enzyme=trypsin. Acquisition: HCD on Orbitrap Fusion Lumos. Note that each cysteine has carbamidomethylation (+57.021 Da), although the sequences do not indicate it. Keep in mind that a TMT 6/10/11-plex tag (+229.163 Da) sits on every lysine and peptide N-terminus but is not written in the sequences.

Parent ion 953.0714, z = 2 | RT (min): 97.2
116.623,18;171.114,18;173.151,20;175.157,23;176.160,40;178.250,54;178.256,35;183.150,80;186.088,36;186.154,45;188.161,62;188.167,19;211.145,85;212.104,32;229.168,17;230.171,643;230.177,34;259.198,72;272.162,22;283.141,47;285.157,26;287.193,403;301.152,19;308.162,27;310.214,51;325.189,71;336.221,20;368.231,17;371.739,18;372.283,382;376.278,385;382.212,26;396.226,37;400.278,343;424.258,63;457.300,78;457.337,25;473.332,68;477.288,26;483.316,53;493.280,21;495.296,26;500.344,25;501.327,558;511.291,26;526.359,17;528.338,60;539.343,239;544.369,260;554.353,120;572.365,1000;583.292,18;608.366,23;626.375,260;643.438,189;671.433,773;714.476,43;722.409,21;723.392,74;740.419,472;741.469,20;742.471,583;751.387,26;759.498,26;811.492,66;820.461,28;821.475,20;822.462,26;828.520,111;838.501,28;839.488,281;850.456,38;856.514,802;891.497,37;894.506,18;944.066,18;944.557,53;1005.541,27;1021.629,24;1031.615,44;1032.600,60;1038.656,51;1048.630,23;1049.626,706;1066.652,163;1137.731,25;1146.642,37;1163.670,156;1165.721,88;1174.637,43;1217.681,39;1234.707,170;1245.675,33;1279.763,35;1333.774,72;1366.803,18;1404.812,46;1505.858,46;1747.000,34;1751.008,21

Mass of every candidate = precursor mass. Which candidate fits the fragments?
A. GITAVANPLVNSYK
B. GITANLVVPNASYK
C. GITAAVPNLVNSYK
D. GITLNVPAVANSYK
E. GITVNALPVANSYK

A fits best. The b and y ion matches total 22 for A, 12 for B, 18 for C, 12 for D and 12 for E.

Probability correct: 99%
Identified fragments: 171.114: internal AV, 183.150: internal PL-CO, 186.088: internal AN, 211.145: internal PL, 212.104: internal NP, 230.171: tag ion, 259.198: a1, 272.162: internal TAV, 283.141: internal ANP, 285.157: internal VAN, 287.193: b1, 301.152: internal VNS, 310.214: internal PLV, 325.189: internal NPL, 372.283: a2, 376.278: y1, 382.212: internal VANP, 396.226: internal ANPL, 400.278: b2, 424.258: internal NPLV, 473.332: a3, 483.316: b3-H2O, 501.327: b3, 511.291: internal PLVNS, 539.343: y2, 544.369: a4, 554.353: b4-H2O, 572.365: b4, 608.366: y3-H2O, 626.375: y3, 643.438: a5, 671.433: b5, 714.476: a6, 722.409: y4-H2O, 723.392: y4-NH3, 740.419: y4, 742.471: b6, 821.475: y5-H2O, 822.462: y5-NH3, 828.520: a7, 838.501: b7-H2O, 839.488: y5, 856.514: b7, 944.066: p-H2O²⁺, 944.557: p-NH3²⁺, 1031.615: y7-H2O, 1032.600: y7-NH3, 1038.656: a9, 1049.626: y7, 1066.652: b9, 1137.731: a10, 1146.642: y8-NH3, 1163.670: y8, 1165.721: b10, 1217.681: y9-NH3, 1234.707: y9, 1279.763: b11, 1333.774: y10, 1366.803: b12, 1404.812: y11, 1505.858: y12